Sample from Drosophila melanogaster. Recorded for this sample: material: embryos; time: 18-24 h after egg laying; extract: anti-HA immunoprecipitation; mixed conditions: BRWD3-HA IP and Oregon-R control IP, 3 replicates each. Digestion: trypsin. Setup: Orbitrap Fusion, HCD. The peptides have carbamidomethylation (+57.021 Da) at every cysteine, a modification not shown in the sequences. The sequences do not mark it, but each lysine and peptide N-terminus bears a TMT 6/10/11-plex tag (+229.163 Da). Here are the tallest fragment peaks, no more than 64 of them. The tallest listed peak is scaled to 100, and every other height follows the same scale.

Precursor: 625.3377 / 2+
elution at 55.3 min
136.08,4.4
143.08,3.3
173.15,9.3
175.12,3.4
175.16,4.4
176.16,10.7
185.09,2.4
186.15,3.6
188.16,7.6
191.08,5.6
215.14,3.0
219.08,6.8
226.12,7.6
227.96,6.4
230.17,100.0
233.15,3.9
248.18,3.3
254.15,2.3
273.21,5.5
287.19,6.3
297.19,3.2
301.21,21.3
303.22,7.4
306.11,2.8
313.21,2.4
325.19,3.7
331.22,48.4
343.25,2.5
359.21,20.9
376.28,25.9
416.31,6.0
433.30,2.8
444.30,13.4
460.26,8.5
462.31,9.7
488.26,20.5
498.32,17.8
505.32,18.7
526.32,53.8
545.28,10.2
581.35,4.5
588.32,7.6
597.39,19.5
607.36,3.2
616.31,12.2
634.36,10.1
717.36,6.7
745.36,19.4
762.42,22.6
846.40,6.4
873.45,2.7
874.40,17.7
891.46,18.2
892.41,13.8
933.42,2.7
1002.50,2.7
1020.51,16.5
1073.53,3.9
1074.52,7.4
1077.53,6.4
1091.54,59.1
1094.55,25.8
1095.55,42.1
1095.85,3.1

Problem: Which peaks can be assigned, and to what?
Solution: y1 at 376.28; y2 at 505.32; y3 at 634.36; y5 at 762.42; y6 at 891.46; b1 at 359.21; b2 at 488.26; b3 at 545.28; b4 at 616.31; b5 at 745.36; b6 at 874.40; y6-H2O at 873.45; a1 at 331.22; a2 at 460.26; a4 at 588.32; a5 at 717.36; a6 at 846.40; cleaved tag at 230.17

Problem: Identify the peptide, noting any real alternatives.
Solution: EEGAEEK (99%)

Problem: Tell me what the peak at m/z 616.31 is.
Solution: The ion at m/z 616.31 is b4, corresponding to the first 4 residues (EEGA), charge 1+.

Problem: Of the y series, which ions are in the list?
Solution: y1, y2, y3, y5 and y6.